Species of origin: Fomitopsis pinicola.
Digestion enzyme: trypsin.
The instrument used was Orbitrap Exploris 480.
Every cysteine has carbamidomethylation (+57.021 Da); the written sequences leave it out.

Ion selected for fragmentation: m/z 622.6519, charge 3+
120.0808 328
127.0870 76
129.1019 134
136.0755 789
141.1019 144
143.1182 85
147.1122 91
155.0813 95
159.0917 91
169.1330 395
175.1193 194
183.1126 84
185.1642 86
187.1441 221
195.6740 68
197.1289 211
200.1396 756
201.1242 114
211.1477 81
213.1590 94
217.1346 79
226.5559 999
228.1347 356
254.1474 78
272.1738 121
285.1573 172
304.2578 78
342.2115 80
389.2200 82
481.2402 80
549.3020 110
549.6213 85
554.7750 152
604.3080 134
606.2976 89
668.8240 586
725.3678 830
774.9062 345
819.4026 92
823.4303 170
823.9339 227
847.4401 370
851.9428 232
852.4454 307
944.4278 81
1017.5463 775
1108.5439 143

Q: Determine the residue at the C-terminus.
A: R, arginine.

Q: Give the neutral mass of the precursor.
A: Taking the proton mass 1.00728 off the m/z and then multiplying by 3 gives 1864.934 Da.

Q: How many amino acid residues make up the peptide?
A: It has 16 residues.

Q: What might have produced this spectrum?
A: YGPVIEVFEVEGSRER, probability 99%

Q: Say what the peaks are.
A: 725.3678 = y12²⁺, 136.0755 = imm Y, 668.8240 = y11²⁺, 774.9062 = y13²⁺, 120.0808 = imm F, 852.4454 = y15²⁺ iso1, 851.9428 = y15²⁺, 823.9339 = y14²⁺ iso1, 175.1193 = y1, 823.4303 = y14²⁺, 554.7750 = y9²⁺, 1108.5439 = y9, 604.3080 = y5, 481.2402 = y8²⁺